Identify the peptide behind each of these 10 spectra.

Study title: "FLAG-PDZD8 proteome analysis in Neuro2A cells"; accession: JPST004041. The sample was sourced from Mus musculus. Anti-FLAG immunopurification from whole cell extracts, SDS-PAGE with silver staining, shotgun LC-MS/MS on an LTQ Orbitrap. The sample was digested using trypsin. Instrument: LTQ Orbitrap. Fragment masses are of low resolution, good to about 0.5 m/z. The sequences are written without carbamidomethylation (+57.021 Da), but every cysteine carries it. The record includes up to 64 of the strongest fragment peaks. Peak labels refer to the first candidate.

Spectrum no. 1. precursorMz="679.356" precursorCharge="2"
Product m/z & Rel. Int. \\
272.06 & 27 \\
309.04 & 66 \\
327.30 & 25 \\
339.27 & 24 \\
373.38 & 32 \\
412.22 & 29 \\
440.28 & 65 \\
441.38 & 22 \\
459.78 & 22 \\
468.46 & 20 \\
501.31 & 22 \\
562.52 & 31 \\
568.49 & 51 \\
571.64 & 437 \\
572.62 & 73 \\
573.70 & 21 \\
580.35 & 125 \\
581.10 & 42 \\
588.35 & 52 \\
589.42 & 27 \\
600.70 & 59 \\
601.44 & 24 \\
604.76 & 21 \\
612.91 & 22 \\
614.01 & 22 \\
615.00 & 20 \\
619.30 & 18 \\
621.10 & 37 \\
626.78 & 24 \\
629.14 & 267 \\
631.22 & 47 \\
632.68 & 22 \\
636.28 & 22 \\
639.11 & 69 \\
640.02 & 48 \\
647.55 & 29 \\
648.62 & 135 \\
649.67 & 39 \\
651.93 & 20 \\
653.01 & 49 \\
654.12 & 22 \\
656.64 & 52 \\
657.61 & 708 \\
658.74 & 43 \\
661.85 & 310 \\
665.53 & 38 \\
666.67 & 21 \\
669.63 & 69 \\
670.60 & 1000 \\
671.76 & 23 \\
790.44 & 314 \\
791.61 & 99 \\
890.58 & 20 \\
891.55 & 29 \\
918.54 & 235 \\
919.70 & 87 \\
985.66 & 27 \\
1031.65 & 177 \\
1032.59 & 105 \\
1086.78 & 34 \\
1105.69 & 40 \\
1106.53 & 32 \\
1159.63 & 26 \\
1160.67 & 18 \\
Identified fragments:
327.30  b3
373.38  y3
412.22  a4
440.28  b4
441.38  b4 isotope
459.78  y8^2+
501.31  y4
568.49  b5
571.64  y10-H2O^2+
580.35  y10^2+
588.35  y5
629.14  y11^2+
670.60  precursor-H2O^2+
790.44  y7
791.61  y7 isotope
918.54  y8
919.70  y8 isotope
985.66  b9
1031.65  y9
1032.59  y9 isotope
1159.63  y10
1160.67  y10 isotope
Candidates, best first:
  TPQLKDSSQTPR | 0.99
Formula: C56H96N18O21; Calculated mass: 1356.6997 Da; Explained intensity: 56%; Bond coverage: 8 of 11

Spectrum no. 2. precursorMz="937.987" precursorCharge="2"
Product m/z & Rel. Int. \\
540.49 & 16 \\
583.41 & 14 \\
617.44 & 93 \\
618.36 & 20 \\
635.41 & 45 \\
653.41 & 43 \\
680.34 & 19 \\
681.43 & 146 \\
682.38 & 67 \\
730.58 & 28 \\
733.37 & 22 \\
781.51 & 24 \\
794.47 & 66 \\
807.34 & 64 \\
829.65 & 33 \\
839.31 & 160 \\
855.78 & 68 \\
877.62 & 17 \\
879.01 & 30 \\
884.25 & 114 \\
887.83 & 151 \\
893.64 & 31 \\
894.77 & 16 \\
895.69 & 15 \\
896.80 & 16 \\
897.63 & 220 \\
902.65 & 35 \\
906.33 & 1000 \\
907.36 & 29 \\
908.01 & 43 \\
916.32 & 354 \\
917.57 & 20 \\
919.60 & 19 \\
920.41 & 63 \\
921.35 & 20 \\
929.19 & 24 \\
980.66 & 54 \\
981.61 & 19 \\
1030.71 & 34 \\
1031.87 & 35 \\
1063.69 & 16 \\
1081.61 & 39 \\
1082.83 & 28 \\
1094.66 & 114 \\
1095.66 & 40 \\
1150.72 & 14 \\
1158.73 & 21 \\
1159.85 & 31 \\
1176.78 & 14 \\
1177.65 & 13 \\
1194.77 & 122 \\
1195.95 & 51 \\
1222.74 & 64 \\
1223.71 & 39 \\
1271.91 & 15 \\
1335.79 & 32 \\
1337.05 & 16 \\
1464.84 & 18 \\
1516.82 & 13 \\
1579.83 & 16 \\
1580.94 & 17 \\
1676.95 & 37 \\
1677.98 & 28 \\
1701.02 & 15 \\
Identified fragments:
635.41  b6-H2O
653.41  b6
681.43  y5
682.38  y5 isotope
781.51  b7
794.47  y6
839.31  y14^2+
887.83  y15^2+
893.64  y7
894.77  y7 isotope
929.19  precursor-H2O^2+
980.66  y8
981.61  y8 isotope
1081.61  b10
1094.66  y9
1095.66  y9 isotope
1194.77  b11
1195.95  b11 isotope
1222.74  y10
1223.71  y10 isotope
1335.79  y11
1676.95  y14
1677.98  y14 isotope
Candidates, best first:
  TPPDEIKNSVLPM(+15.99)VYR | 0.99
Formula: C83H135N21O26S; Calculated mass: 1873.9608 Da; Explained intensity: 34%; Bond coverage: 9 of 15

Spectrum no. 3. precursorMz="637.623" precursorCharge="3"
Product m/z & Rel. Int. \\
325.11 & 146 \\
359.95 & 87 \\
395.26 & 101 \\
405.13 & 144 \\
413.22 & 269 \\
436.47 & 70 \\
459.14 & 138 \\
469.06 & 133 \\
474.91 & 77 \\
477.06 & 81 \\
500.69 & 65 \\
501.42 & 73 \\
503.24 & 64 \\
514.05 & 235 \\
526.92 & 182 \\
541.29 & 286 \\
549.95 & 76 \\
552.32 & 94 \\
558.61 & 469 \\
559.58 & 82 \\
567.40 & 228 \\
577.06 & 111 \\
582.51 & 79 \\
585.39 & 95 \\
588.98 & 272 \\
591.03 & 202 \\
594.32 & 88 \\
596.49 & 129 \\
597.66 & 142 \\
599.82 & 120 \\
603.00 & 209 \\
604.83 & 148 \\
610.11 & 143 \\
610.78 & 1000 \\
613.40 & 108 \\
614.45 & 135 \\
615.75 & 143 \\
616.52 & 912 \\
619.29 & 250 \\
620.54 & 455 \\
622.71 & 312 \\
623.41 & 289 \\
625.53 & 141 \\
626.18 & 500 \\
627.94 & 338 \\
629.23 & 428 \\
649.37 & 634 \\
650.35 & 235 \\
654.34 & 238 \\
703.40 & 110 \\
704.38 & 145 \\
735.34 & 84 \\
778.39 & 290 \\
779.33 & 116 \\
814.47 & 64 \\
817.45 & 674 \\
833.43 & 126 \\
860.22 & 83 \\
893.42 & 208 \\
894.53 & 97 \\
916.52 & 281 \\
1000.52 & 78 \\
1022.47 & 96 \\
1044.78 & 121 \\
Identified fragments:
395.26  b3-H2O
405.13  y3
413.22  b3
436.47  b7-H2O^2+
500.69  b8-H2O^2+
552.32  y4
567.40  b9^2+
585.39  y9^2+ or a5
613.40  b5
649.37  y5
650.35  y5 isotope
778.39  y6
779.33  y6 isotope
893.42  y7
894.53  y7 isotope
1000.52  b8-H2O
1022.47  y8
Candidates, best first:
  QRKAEEM(+15.99)EDEPFTER | 0.99
Formula: C78H123N23O31S; Calculated mass: 1909.8476 Da; Explained intensity: 22%; Bond coverage: 8 of 14

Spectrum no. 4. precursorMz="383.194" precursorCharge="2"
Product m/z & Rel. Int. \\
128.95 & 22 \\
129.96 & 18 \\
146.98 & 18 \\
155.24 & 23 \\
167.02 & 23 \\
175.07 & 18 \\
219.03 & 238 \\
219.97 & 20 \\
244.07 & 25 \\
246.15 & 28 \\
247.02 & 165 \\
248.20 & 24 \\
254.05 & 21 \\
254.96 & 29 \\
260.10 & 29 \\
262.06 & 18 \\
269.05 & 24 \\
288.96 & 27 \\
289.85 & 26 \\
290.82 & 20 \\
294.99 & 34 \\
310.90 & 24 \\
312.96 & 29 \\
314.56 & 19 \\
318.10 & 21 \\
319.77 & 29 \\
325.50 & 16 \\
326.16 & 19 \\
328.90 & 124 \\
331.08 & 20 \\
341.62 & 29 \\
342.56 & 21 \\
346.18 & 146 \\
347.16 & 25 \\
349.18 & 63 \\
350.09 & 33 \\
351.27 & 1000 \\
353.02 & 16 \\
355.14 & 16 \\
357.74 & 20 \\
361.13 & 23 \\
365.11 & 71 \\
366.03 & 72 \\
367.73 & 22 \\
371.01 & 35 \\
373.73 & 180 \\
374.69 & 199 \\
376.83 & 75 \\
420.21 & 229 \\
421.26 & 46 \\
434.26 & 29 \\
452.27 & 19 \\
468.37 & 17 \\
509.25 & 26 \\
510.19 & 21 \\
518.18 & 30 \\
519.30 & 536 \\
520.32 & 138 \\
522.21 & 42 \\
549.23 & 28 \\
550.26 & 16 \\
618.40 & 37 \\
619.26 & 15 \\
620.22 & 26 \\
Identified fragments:
219.03  a2
247.02  b2
318.10  a3
346.18  b3
349.18  y3
420.21  y4
421.26  y4 isotope
519.30  y5
520.32  y5 isotope
618.40  y6
Candidates, best first:
  M(+15.99)VVASDK | 0.99
Formula: C31H56N8O12S; Calculated mass: 764.3738 Da; Explained intensity: 36%; Bond coverage: 4 of 6

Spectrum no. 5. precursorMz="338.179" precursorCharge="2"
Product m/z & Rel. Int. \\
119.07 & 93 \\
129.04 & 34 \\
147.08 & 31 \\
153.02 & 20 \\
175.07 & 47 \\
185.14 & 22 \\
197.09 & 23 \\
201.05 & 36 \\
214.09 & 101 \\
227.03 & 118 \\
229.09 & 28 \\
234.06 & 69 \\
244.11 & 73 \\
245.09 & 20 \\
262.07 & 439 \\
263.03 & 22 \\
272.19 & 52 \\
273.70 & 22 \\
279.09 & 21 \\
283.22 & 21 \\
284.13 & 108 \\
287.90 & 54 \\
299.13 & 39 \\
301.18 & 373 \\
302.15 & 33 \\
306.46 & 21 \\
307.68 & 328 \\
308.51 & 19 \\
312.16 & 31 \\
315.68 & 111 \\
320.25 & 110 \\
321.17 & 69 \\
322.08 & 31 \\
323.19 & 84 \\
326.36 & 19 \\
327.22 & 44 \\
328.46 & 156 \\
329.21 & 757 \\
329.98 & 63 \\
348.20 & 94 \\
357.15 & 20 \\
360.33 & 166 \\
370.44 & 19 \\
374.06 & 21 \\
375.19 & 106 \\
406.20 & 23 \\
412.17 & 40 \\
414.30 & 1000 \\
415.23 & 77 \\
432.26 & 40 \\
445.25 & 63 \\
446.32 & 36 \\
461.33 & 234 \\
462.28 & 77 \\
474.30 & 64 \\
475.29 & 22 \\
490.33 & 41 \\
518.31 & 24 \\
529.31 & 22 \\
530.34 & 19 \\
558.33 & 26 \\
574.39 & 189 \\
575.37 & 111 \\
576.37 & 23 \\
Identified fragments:
147.08  y1
214.09  y5-H2O^2+ or b2-NH3
244.11  y2
283.22  y3-H2O
284.13  y3-NH3
301.18  y3
329.21  precursor-H2O^2+
357.15  b4-H2O
375.19  b4
414.30  b5-H2O
415.23  b5-H2O isotope
432.26  b5
445.25  y5
529.31  b6
558.33  y6-H2O
Candidates, best first:
  VMGSGPK | 0.98
Formula: C28H50N8O9S; Calculated mass: 674.3421 Da; Explained intensity: 45%; Bond coverage: 4 of 6

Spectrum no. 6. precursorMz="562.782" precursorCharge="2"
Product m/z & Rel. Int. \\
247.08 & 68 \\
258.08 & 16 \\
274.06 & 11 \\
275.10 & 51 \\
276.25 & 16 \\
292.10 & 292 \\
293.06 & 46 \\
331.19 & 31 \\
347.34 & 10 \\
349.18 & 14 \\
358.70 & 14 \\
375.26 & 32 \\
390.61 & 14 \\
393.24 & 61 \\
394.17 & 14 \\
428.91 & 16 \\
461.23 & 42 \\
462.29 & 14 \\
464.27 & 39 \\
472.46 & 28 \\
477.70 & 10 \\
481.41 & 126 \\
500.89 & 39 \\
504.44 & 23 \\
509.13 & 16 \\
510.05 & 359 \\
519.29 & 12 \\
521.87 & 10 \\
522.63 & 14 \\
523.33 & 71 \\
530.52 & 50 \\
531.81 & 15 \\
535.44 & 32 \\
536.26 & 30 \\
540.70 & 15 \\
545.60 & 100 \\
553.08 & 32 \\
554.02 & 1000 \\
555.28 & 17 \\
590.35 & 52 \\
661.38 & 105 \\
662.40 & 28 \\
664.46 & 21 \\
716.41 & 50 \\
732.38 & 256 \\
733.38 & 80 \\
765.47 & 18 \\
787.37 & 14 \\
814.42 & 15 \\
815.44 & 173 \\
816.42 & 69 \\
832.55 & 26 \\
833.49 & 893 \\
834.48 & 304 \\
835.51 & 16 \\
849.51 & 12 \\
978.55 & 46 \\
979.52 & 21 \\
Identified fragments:
275.10  b2-NH3
292.10  b2
331.19  y6^2+
375.26  b3-H2O
393.24  b3
394.17  b3 isotope
461.23  y4
462.29  y4 isotope
464.27  b4
481.41  y9^2+
535.44  b5
554.02  precursor-H2O^2+
590.35  y5
661.38  y6
662.40  y6 isotope
664.46  b6
732.38  y7
733.38  y7 isotope
815.44  y8-H2O
832.55  b8-NH3
833.49  y8
834.48  y8 isotope
978.55  b9
979.52  b9 isotope
Candidates, best first:
  YKTAAENAEK | 0.99
Formula: C48H77N13O18; Calculated mass: 1123.5510 Da; Explained intensity: 75%; Bond coverage: 7 of 9

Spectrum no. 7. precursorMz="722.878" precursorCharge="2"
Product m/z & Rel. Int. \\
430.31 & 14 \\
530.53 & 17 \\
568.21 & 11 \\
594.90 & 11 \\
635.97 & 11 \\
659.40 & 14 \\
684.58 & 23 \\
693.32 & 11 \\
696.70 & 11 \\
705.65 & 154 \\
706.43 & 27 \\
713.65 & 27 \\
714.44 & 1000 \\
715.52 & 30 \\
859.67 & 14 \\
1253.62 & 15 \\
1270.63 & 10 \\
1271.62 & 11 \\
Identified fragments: none
Candidates, best first:
  QQSLEAEEAKRR | 0.90
Formula: C58H101N21O22; Calculated mass: 1443.7430 Da; Explained intensity: 0%; Bond coverage: 0 of 11

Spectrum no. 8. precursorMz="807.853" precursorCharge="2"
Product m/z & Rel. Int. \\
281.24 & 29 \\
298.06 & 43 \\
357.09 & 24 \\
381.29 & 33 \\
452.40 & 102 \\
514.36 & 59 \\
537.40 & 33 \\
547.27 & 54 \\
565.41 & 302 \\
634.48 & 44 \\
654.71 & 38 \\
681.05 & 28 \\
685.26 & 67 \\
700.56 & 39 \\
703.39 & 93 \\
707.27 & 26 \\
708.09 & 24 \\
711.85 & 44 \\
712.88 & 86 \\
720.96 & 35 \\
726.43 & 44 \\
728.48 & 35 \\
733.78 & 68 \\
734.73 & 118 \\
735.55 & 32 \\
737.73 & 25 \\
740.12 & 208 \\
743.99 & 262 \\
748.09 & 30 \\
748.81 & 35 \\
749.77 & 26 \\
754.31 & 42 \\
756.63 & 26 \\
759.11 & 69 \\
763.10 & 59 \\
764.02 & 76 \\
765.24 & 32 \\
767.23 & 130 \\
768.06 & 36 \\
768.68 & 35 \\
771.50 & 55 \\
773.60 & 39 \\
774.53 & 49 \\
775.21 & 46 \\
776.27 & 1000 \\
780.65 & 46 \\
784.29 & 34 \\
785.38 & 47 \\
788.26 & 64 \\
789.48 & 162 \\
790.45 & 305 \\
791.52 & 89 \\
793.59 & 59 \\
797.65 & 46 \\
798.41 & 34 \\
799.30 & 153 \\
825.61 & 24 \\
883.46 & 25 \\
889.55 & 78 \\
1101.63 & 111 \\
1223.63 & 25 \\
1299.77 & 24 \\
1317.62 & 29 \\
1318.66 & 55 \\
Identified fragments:
514.36  b4
726.43  b6
799.30  precursor-H2O^2+
889.55  y7
1101.63  y9
1299.77  y11-H2O
1317.62  y11
Candidates, best first:
  HCSEPDRPNEM(+15.99)VK | 0.90
Formula: C64H103N21O24S2; Calculated mass: 1613.6926 Da; Explained intensity: 10%; Bond coverage: 3 of 12

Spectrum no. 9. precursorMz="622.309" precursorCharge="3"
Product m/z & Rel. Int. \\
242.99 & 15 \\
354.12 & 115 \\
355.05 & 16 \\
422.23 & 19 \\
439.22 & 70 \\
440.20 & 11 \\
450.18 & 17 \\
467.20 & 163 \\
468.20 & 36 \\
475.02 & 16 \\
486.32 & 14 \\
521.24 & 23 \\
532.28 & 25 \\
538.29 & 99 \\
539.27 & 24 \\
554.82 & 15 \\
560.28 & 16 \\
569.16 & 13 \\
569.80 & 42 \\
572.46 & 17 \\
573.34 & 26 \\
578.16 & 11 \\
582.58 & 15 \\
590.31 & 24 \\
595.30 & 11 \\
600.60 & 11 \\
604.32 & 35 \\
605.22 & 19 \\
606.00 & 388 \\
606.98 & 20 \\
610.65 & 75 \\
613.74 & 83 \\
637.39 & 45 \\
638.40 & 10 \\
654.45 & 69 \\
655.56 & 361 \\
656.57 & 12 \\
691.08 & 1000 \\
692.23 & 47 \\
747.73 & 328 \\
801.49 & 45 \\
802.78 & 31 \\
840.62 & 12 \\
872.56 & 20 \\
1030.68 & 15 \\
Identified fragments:
354.12  b4-H2O
355.05  b4-H2O isotope
439.22  y7^2+
467.20  b5-H2O
532.28  y9^2+
538.29  b6-H2O
606.00  y10^2+
637.39  b7-H2O
638.40  b7-H2O isotope
655.56  y11^2+
691.08  y12^2+
747.73  y13^2+
Candidates, best first:
  EGGQIAVFDATNTTRER | 0.90
Formula: C77H125N25O29; Calculated mass: 1863.9075 Da; Explained intensity: 75%; Bond coverage: 6 of 16

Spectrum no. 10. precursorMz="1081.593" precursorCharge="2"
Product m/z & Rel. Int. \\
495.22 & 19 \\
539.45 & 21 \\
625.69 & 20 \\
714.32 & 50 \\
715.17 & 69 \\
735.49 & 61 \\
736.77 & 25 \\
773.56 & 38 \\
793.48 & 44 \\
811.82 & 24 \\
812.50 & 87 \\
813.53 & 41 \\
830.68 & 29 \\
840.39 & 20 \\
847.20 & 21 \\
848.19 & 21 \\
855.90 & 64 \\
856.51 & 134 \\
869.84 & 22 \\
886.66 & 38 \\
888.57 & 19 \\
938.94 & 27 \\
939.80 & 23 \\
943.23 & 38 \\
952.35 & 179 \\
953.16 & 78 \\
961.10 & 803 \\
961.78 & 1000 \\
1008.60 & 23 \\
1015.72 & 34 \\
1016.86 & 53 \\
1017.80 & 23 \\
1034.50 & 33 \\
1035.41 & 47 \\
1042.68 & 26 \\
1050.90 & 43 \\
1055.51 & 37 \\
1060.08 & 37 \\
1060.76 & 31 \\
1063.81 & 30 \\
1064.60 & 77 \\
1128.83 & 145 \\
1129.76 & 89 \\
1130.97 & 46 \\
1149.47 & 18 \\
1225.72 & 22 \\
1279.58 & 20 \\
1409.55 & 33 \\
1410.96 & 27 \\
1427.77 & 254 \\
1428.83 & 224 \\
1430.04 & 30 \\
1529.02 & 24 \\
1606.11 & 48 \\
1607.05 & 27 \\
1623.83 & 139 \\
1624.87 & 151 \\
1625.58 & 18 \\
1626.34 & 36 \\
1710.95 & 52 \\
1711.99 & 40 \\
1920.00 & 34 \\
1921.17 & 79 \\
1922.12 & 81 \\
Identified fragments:
539.45  b5
714.32  y13^2+
735.49  b7
773.56  y7
812.50  y15^2+
855.90  y16^2+
886.66  y8
952.35  y18-H2O^2+
961.10  y18^2+
1015.72  y9
1034.50  b10
1128.83  y10
1225.72  y11-H2O
1427.77  y13
1428.83  y13 isotope
1623.83  y15
1624.87  y15 isotope
1710.95  y16
1711.99  y16 isotope
1921.17  y18
1922.12  y18 isotope
Candidates, best first:
  LQPLSPVPSDIEISRGQTPK | 0.90
Formula: C95H160N26O31; Calculated mass: 2161.1743 Da; Explained intensity: 50%; Bond coverage: 8 of 19